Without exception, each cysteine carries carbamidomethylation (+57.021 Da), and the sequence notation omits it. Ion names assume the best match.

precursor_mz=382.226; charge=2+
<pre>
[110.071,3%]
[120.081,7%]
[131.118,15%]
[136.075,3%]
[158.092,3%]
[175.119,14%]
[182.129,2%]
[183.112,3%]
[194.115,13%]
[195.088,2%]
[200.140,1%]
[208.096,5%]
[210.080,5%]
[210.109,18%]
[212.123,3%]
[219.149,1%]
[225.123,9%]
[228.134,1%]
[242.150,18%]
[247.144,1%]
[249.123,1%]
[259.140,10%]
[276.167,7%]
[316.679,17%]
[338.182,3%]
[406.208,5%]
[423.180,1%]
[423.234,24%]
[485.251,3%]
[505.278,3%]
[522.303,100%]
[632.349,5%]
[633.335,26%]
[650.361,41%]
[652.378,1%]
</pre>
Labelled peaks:
- 522.303: y4
- 650.361: y5
- 633.335: y5-NH3
- 423.234: y3
- 242.150: b2
- 316.679: y5-H2O^2+
- 175.119: y1
- 259.140: y2-NH3
- 225.123: b2-NH3
- 120.081: F immonium
- 276.167: y2
- 406.208: y3-NH3
- 632.349: y5-H2O
- 505.278: y4-NH3
- 158.092: y1-NH3
- 247.144: internal VF
- 219.149: internal VF-CO
- 249.123: internal FT
- 228.134: internal QV
- 200.140: internal QV-CO
Proposed sequence: IQVFTR
Match confidence: 99%
Modifications: none
Molecular formula: C35H58N10O9
Bonds covered: 5 of 5
Protein: E3 ubiquitin-protein ligase TRIM32 (TRIM32, Q13049)
Position in protein: 395-400
Taxon: Homo sapiens
Precursor neutral mass: 762.437 Da
Residues whose order the peaks leave open: none

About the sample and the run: The specimen is from Homo sapiens. Digestion protease: trypsin. Precursors were fragmented using HCD.